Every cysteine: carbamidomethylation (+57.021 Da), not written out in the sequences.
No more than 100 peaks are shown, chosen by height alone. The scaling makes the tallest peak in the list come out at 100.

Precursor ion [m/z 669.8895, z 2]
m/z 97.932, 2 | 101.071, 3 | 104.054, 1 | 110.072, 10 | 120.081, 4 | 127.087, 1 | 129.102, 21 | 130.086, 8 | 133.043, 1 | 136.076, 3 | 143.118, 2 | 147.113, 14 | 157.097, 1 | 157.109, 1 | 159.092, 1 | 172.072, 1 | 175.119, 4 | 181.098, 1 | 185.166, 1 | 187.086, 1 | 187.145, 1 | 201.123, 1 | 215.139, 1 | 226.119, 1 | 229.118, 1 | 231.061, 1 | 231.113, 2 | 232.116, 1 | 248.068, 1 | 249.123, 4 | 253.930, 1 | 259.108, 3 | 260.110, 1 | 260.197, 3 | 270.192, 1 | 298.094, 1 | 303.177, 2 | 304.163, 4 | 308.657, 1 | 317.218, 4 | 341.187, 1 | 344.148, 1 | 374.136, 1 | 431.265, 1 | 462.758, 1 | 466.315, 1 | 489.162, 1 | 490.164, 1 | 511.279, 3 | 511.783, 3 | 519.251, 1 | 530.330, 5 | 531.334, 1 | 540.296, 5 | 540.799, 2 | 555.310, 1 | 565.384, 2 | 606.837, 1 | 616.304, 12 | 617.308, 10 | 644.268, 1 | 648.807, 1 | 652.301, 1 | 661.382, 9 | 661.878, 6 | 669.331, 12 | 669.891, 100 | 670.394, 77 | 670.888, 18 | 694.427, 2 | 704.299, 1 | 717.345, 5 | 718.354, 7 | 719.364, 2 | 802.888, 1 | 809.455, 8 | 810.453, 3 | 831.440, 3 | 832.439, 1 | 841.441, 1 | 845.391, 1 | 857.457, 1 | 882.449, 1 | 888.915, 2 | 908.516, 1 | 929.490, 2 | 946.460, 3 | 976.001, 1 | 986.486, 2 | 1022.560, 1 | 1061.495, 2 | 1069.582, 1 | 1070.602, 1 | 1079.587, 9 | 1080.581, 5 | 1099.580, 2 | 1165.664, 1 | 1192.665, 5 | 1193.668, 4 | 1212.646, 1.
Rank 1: RLPVVEDVNGIK - 99%
Mods: none
Elemental formula: C59H103N17O18
Theoretical neutral mass: 1337.7667 Da
Matched intensity: 64%
Protein's organism: Nematostella vectensis
Matched peaks: [(669.891, "parent^2"), (670.394, "parent^2 iso1"), (129.102, "y1-H2O"), (147.113, "y1"), (661.382, "parent-NH3^2"), (1079.587, "b10"), (809.455, "b7"), (130.086, "y1-NH3"), (661.878, "parent-NH3^2 iso1"), (540.296, "b10^2"), (1080.581, "b10 iso1"), (1192.665, "b11"), (530.330, "y5"), (317.218, "y3"), (1193.668, "b11 iso1"), (810.453, "b7 iso1"), (511.783, "b9^2"), (260.197, "y2"), (540.799, "b10^2 iso1"), (694.427, "b6"), (565.384, "b5"), (466.315, "b4"), (270.192, "b2"), (1165.664, "y11-NH3"), (531.334, "y5 iso1"), (1069.582, "y10"), (908.516, "b8"), (431.265, "y4"), (344.148, "internal VED"), (1022.560, "b9")]

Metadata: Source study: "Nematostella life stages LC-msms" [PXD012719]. Derived from Nematostella vectensis. Enzymatic digestion was performed using trypsin. Instrument: Q Exactive (fragmentation by HCD).